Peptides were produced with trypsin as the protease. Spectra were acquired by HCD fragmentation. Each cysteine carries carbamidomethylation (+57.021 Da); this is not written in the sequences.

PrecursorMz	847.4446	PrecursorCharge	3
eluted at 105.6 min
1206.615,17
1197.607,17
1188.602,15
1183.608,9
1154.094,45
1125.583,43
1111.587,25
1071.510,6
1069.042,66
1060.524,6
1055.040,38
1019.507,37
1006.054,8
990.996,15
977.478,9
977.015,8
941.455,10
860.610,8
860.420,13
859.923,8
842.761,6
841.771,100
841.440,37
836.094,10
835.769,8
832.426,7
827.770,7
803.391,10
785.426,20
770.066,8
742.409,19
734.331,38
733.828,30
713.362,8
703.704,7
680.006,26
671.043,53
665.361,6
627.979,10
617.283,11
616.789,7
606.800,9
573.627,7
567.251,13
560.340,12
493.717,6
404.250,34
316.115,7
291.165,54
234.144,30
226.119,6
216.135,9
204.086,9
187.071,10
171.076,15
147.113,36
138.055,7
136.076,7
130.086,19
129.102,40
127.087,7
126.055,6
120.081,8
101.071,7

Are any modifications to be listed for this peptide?
None to report.

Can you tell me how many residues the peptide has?
23 residues in total.

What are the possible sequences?
GEEVDVARAERQHQLYVGVLGSK
Confidence in the match: 0.99

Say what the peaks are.
101.07 = Imm-Q; 129.10 = y1-H2O; 130.09 = y1-NH3; 136.08 = Imm-Y; 147.11 = y1; 187.07 = b2; 216.14 = y2-H2O; 234.14 = y2; 291.17 = y3; 316.12 = b3; 404.25 = y4; 560.34 = y6; 606.80 = b11^2; 742.41 = y20^3; 785.43 = y21^3; 803.39 = b14^2; 841.44 = parent-H2O^3; 841.77 = parent-NH3^3; 859.92 = b15^2; 860.42 = b15^2 M+1; 941.46 = b16^2; 991.00 = b17^2; 1006.05 = y18^2; 1019.51 = b18^2; 1060.52 = b19-NH3^2; 1069.04 = b19^2; 1125.58 = b20^2; 1154.09 = b21^2; 1188.60 = b22-H2O^2; 1197.61 = b22^2